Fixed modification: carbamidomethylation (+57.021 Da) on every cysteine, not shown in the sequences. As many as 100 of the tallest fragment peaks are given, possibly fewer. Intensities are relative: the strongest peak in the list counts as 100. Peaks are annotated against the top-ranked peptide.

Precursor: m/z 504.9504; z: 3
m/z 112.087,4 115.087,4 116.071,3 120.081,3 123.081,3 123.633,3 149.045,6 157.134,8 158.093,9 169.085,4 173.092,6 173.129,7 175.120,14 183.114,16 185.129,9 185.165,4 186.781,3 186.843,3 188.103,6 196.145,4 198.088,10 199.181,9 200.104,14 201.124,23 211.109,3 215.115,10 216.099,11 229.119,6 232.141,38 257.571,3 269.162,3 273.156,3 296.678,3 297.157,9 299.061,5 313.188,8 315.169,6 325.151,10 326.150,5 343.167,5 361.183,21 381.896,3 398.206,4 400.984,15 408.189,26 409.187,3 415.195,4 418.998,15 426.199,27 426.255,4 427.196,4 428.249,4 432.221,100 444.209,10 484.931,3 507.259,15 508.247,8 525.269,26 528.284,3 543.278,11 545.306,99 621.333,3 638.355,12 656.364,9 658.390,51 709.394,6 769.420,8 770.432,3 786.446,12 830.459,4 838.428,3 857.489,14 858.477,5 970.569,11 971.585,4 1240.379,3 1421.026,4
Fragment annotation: [(175.120, "y1"), (232.141, "y2"), (361.183, "y3"), (432.221, "y4"), (545.306, "y5"), (273.156, "y5 2+"), (658.390, "y6"), (786.446, "y7"), (857.489, "y8"), (970.569, "y9"), (229.119, "b2"), (343.167, "b3"), (444.209, "b4"), (543.278, "b5"), (656.364, "b6"), (158.093, "y1-NH3"), (215.115, "y2-NH3"), (415.195, "y4-NH3"), (528.284, "y5-NH3"), (769.420, "y7-NH3"), (211.109, "b2-H2O"), (325.151, "b3-H2O"), (426.199, "b4-H2O"), (525.269, "b5-H2O"), (638.355, "b6-H2O"), (709.394, "b7-H2O"), (838.428, "b8-NH3"), (201.124, "a2"), (315.169, "a3"), (157.134, "int. LA-CO"), (185.129, "int. LA"), (188.103, "int. NT-CO"), (198.088, "int. NT-H2O"), (200.104, "int. AQ"), (216.099, "int. NT"), (313.188, "int. LAQ"), (428.249, "int. NTVL"), (112.087, "imm R-NH3")]
Candidates, best first:
  EVNTVLAQIIAEGR	99%
Modified residues: none
Mass error: -0.9 ppm
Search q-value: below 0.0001
Taxon: Gibberella zeae
Residues the ladder does not order: E1-V2

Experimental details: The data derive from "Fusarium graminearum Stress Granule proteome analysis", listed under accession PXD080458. Species sampled: Fusarium graminearum. Sample details: extract: stress granule-enriched fraction. Peptides were produced with trypsin as the protease. Instrument | Q Exactive.